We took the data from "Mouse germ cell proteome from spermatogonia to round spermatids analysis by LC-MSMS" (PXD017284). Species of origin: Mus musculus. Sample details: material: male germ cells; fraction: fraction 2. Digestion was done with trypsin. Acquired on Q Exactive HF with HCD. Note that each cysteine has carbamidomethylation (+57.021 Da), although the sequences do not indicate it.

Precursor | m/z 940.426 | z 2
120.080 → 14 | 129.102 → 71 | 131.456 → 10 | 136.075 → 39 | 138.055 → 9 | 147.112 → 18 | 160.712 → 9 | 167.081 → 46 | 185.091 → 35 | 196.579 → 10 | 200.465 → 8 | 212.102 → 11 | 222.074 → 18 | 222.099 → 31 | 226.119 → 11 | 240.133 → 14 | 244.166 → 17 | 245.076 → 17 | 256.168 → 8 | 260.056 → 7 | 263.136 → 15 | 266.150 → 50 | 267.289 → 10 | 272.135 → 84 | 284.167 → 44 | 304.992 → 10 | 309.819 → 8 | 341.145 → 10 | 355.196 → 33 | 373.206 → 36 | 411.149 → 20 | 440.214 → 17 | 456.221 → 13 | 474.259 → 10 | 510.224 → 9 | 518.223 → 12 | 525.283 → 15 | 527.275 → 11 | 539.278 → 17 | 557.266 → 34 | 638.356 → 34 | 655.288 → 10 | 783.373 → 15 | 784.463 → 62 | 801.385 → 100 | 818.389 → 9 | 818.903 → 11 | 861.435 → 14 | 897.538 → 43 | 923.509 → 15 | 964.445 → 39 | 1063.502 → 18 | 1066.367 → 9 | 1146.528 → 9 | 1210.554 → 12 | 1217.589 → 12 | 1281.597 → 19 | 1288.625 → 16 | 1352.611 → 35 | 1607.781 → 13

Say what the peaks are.
147.11 is y1 +K; 284.17 is y2 +H; 456.22 is y4 +GD; 557.27 is y5 +T; 801.39 is y7 +PF; 964.45 is y8 +Y; 1063.50 is y9 +V; 1210.55 is y10 +M[+15.9949]; 1281.60 is y11 +A; 1352.61 is y12 +A; 818.39 is y15(2+) +PSV; 245.08 is b2 +DE; 129.10 is y1-H2O; 783.37 is y7-H2O; 1217.59 is y11-CH4SO; 1288.63 is y12-CH4SO; 411.15 is b4-H2O; 510.22 is b5-H2O; 355.20 is internal-PSVA; 518.22 is internal-PFTGD; 120.08 is imm F; 136.08 is imm Y

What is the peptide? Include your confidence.
1. DEPSVAAM[+15.9949]VYPFTGDHK	99%

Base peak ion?
The m/z 801.385 peak is y7, meaning the last 7 residues (PFTGDHK), charge 1+.